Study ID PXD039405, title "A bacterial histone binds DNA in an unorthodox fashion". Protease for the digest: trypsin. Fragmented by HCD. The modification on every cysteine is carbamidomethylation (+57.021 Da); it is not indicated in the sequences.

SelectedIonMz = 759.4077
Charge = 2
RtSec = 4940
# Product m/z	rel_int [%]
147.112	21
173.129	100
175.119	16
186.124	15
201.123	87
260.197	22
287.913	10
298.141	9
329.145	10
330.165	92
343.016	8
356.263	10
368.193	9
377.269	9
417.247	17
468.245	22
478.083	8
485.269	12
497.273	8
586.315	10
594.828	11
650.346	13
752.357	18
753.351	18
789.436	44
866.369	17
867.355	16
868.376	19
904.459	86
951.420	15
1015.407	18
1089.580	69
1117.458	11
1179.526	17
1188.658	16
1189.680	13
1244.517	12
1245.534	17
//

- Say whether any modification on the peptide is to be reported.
  Yes, the peptide is modified: deamidation on N7.

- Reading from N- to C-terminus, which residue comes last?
  Lysine (K)

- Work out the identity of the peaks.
  y1 = 147.112 | a2 = 173.129 | internal GK = 186.124 | b2 = 201.123 | y2 = 260.197 | b3 = 330.165 | b5-H2O = 468.245 | y11-NH3²⁺ = 586.315 | y11²⁺ = 594.828 | y12-H2O²⁺ = 650.346 | y7 = 789.436 | y8 = 904.459 | y10 = 1089.580 | y11 = 1188.658

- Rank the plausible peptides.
  SLEVGKN[Deamidated]GETLELK - 0.99

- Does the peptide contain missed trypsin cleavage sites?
  Yes; the enzyme missed 1, after K6.

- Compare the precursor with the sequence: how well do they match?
  Taking 759.4065 as the calculated m/z, the error equals +1.6 ppm.

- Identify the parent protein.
  DUF2796 domain-containing protein (B9G79_13115, A0A1Z3NAG2, Bdellovibrio bacteriovorus), residues 152 to 165.